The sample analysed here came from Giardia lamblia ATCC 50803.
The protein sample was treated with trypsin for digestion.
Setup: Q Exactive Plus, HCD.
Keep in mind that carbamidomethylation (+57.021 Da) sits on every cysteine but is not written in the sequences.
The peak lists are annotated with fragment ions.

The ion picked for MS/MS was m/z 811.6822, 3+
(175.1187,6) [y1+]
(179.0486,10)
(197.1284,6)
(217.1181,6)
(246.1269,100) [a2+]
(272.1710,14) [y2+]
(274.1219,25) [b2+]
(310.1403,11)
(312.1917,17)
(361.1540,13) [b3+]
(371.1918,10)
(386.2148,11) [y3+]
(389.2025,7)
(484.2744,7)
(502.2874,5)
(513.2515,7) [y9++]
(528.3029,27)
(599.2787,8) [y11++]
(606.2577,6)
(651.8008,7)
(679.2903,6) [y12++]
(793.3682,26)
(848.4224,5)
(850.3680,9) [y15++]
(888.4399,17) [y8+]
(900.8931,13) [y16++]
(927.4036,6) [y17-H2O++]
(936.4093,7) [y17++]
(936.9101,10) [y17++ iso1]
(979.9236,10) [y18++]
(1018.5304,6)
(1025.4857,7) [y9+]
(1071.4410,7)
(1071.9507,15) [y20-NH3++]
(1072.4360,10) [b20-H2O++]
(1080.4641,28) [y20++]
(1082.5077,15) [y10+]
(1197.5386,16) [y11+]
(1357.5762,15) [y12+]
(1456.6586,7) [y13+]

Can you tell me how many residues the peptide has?
22 residues long.

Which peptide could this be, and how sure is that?
CISNSATNEVCN[Deamidated]GHGTCAINPR
Confidence: very strong, 99%

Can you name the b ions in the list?
b2 and b3.

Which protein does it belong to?
High cysteine membrane protein Group 1 (GL50803_0016318, A8BEV3, Giardia intestinalis), residues 1392 to 1413.